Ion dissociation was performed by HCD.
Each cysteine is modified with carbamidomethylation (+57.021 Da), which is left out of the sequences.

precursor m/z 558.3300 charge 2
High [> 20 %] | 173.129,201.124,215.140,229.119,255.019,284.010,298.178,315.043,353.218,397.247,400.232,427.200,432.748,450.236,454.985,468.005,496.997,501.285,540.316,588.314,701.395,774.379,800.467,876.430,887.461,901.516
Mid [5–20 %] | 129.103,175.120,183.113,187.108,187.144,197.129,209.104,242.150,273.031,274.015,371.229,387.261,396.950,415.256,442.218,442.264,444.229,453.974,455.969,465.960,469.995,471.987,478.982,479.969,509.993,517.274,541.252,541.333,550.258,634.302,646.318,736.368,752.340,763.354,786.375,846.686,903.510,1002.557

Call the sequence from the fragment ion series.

Precursor: m/z 558.3300; charge: 2+; neutral mass: 1114.645 Da.

y series read C-terminus first; origin at water plus a proton (19.018):
y1 175.120: +156.102 = R
y3 400.232: +225.112 = a gap, perhaps P + Q
y4 501.285: +101.053 = T
y5 588.314: +87.029 = S
y6 701.395: +113.081 = L/I
y7 800.467: +99.072 = V
y8 901.516: +101.049 = T
y9 1002.557: +101.041 = T
Going from the last y ion to the whole peptide (MH+): 113.10 = L/I

From a start of one proton (1.007), the b ions read from the N-terminal end:
b2 215.140: +214.133 = a gap, perhaps L/I + T
b4 415.256: +200.116 = a gap, perhaps L/I + S, or T + V

Putting the steps together: LTTVLST(225.112 Da)R. This is not a full sequence. L stands for leucine or isoleucine, which have the same mass.

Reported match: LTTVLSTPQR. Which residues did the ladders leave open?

PQ accounts for the 225.112 gap (calc. 225.111).
The whole peptide comes to 1114.635 Da, against 1114.645 measured.

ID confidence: fairly high, 90%
Fragment matches: 175.120 [y1+ +R], 400.232 [y3+ +PQ], 501.285 [y4+ +T], 588.314 [y5+ +S], 701.395 [y6+ +L], 800.467 [y7+ +V], 901.516 [y8+ +T], 1002.557 [y9+ +T], 215.140 [b2+ +LT], 415.256 [b4+ +TV], 197.129 [b2-H2O+], 298.178 [b3-H2O+], 397.247 [b4-H2O+], 187.144 [a2+], 387.261 [a4+]